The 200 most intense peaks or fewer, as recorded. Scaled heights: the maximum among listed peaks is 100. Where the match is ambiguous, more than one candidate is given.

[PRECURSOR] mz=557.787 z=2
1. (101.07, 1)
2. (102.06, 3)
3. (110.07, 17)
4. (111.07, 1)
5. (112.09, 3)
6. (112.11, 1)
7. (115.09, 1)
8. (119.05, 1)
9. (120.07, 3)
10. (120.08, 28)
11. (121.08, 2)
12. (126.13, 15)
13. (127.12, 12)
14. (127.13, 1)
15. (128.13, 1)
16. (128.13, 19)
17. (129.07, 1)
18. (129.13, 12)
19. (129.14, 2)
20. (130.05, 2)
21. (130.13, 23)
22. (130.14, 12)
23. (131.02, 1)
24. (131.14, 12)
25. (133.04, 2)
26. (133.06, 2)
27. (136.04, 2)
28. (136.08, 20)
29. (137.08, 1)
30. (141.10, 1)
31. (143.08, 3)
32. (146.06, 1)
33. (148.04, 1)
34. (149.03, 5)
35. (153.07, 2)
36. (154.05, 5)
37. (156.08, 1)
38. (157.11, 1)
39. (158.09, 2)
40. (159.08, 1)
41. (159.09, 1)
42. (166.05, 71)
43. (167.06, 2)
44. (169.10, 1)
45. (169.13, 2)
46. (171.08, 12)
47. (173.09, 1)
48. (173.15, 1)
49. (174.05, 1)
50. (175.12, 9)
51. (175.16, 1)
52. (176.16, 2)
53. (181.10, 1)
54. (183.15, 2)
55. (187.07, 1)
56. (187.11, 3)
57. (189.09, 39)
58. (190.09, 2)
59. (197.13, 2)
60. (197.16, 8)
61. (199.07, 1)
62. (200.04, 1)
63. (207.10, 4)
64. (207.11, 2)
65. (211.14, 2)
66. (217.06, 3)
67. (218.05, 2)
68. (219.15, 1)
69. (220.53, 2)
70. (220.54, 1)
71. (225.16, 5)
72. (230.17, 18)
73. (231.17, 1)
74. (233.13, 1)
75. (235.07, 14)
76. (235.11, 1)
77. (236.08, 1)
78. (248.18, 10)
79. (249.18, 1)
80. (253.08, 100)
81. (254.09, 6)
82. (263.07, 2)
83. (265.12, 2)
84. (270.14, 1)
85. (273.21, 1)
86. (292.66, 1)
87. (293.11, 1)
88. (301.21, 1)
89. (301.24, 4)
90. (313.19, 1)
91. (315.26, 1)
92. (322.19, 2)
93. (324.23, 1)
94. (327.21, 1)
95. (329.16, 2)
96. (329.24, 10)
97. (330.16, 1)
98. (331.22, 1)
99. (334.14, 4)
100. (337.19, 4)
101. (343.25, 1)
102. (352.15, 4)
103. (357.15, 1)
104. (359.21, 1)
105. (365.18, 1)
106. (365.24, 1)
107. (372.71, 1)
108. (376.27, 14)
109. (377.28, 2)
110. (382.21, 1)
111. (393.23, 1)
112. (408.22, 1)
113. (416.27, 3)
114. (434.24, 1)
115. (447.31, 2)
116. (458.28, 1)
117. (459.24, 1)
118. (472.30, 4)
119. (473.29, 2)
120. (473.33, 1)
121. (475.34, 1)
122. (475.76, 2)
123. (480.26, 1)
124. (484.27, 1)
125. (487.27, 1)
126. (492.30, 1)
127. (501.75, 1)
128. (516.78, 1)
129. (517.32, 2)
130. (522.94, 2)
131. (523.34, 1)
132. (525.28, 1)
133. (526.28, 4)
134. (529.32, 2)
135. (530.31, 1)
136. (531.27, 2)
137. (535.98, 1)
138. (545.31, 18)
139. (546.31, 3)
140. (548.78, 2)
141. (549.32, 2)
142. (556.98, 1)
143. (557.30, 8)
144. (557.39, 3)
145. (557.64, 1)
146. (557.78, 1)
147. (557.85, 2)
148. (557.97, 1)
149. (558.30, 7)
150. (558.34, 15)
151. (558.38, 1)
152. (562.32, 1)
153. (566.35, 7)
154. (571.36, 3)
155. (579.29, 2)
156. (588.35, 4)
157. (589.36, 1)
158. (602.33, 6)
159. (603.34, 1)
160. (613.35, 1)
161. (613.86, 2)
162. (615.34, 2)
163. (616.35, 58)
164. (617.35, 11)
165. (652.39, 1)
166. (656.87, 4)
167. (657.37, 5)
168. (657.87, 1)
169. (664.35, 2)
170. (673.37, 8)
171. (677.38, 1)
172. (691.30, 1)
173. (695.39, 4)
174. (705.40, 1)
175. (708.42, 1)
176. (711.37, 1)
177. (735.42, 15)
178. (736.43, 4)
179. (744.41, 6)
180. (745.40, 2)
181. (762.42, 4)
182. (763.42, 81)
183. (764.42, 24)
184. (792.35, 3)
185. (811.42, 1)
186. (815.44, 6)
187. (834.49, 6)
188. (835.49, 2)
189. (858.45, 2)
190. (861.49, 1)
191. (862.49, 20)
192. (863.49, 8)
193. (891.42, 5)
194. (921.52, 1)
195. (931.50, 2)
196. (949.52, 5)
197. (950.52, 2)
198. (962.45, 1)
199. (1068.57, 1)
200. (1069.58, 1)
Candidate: [TMT6plex]-VSEAFVSM[Oxidation] (prob. 99%)
Elemental formula: C46[13C]4H80N9[15N]O16S
Share of listed intensity explained: 65%
Bonds covered: 7 of 7
Neutral mass: 1113.559 Da
Cleavage: one end was not made by the enzyme
Ion assignments:
| m/z | ion |
|---|---|
| 102.06 | imm E |
| 120.08 | imm F |
| 121.08 | imm F iso1 |
| 126.13 | reporter ion |
| 127.12 | reporter ion |
| 127.13 | reporter ion |
| 128.13 | reporter ion |
| 128.13 | reporter ion |
| 129.13 | reporter ion |
| 129.14 | reporter ion |
| 130.13 | reporter ion |
| 130.14 | reporter ion |
| 131.14 | reporter ion |
| 148.04 | y1-H2O |
| 166.05 | y1 |
| 167.06 | y1 iso1 |
| 169.10 | VS-H2O internal |
| 187.11 | VS internal |
| 189.09 | y2-CH4SO |
| 190.09 | y2-CH4SO iso1 |
| 230.17 | intact tag |
| 231.17 | intact tag iso1 |
| 235.07 | y2-H2O |
| 236.08 | y2-H2O iso1 |
| 253.08 | y2 |
| 254.09 | y2 iso1 |
| 301.24 | a1 |
| 329.24 | b1 |
| 334.14 | y3-H2O |
| 352.15 | y3 |
| 416.27 | b2 |
| 517.32 | a3 |
| 545.31 | b3 |
| 546.31 | b3 iso1 |
| 548.78 | prec-H2O^2 |
| 557.78 | prec^2 |
| 588.35 | a4 |
| 589.36 | a4 iso1 |
| 616.35 | b4 |
| 617.35 | b4 iso1 |
| 735.42 | a5 |
| 736.43 | a5 iso1 |
| 745.40 | b5-H2O |
| 763.42 | b5 |
| 764.42 | b5 iso1 |
| 834.49 | a6 |
| 835.49 | a6 iso1 |
| 862.49 | b6 |
| 863.49 | b6 iso1 |
| 921.52 | a7 |
| 931.50 | b7-H2O |
| 949.52 | b7 |
| 950.52 | b7 iso1 |

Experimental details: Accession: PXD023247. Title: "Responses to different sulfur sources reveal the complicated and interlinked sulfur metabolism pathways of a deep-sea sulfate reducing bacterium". The sample material stems from Oceanidesulfovibrio marinus. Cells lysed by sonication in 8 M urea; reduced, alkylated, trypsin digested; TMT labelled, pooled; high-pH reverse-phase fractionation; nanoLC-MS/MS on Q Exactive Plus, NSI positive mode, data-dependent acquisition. Sample details: run type: fraction series; strain: CS1; material: cells. Enzyme: trypsin. For these measurements the instrument was Q Exactive Plus and fragmentation was done by HCD.